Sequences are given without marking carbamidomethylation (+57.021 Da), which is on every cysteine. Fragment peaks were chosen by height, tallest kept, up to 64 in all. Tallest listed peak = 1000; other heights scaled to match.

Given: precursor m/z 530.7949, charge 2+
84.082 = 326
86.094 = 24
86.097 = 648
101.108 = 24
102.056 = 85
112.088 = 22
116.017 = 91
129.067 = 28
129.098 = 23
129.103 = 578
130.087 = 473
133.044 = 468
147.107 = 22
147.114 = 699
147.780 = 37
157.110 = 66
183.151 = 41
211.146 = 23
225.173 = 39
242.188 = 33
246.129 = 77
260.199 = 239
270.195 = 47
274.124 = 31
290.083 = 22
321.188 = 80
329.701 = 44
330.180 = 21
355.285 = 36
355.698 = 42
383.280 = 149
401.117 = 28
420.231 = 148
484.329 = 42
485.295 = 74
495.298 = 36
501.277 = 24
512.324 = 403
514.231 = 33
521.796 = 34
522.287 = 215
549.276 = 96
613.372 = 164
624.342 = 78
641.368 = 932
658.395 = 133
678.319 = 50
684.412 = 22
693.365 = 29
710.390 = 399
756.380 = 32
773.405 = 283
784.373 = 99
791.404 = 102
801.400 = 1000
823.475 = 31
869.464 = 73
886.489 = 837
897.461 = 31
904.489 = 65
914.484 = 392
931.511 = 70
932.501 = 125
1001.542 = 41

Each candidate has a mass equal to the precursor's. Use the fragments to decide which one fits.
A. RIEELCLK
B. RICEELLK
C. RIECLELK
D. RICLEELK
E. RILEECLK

Choice E (RILEECLK). For the b and y ions, the match counts are 10 for A, 7 for B, 7 for C, 7 for D and 14 for E.

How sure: 0.99
Annotated peaks: 147.114 -> y1; 260.199 -> y2; 420.231 -> y3; 549.276 -> y4; 678.319 -> y5; 791.404 -> y6; 904.489 -> y7; 270.195 -> b2; 383.280 -> b3; 512.324 -> b4; 641.368 -> b5; 321.188 -> b5^2+; 801.400 -> b6; 914.484 -> b7; 129.103 -> y1-18; 130.087 -> y1-17; 242.188 -> y2-18; 495.298 -> b4-17; 624.342 -> b5-17; 784.373 -> b6-17; 897.461 -> b7-17; 355.285 -> a3; 484.329 -> a4; 613.372 -> a5; 773.405 -> a6; 886.489 -> a7; 521.796 -> precursor-18^2+; 522.287 -> precursor-17^2+; 246.129 -> internal-CL-28; 274.124 -> internal-CL; 290.083 -> internal-EC; 84.082 -> K-17 immonium; 86.097 -> L/I immonium; 101.108 -> K immonium; 102.056 -> E immonium; 112.088 -> R-17 immonium; 133.044 -> C(cam) immonium